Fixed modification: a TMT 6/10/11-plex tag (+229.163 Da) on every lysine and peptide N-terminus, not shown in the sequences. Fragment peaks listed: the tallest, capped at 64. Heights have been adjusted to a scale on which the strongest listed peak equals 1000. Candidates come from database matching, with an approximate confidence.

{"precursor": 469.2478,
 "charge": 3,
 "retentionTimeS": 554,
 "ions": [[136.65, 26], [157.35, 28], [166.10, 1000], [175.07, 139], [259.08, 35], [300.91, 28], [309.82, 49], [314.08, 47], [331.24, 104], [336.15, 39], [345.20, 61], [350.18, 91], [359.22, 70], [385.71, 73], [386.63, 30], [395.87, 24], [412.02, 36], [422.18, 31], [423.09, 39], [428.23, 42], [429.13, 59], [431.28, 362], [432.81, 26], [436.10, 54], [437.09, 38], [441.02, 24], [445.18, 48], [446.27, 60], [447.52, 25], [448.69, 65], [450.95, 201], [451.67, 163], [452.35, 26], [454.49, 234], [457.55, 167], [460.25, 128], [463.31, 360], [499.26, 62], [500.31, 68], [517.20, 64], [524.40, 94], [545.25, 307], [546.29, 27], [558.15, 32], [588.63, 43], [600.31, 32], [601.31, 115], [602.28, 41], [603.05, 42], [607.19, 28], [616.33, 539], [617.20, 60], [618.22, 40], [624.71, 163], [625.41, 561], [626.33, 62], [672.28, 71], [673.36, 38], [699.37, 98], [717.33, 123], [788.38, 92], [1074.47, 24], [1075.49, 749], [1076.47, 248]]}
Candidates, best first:
1. EGEATATADRR, 99%
Chemical formula: C53[13C]4H97N18[15N]O22; Calculated monoisotopic mass: 1404.7160 Da; Mass error: +4.0 ppm; Explained intensity: 66%; Backbone bonds with an ion: 9 of 10; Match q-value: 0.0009; Protein: Protein AHNAK2 (AHNAK2, Q8IVF2); Position in protein: 614-624; Organism: Homo sapiens
Fragment ions:
* 175.07 = y1
* 331.24 = y2
* 166.10 = y2²⁺
* 446.27 = y3
* 259.08 = y4²⁺
* 309.82 = y5²⁺
* 345.20 = y6²⁺
* 395.87 = y7²⁺
* 431.28 = y8²⁺
* 524.40 = y10²⁺
* 359.22 = b1
* 545.25 = b3
* 717.33 = b5
* 788.38 = b6
* 445.18 = b7²⁺
* 1075.49 = b9
* 428.23 = y3-H2O
* 499.26 = y4-H2O
* 600.31 = y5-H2O
* 601.31 = y5-NH3
* 672.28 = y6-NH3
* 699.37 = b5-H2O
* 385.71 = b6-H2O²⁺
* 350.18 = b5-H2O²⁺ or y10³⁺
* 616.33 = b4 or b10²⁺
* 463.31 = parent-H2O³⁺
* 546.29 = b3+i
* 602.28 = y5-NH3+i
* 673.36 = y6-NH3+i
* 1076.47 = b9+i

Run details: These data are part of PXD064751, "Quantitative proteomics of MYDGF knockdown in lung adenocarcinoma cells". Derived from Homo sapiens. The proteins were cleaved with trypsin. Instrument: Orbitrap Fusion Lumos, CID. Fragment tolerance: 0.5 m/z.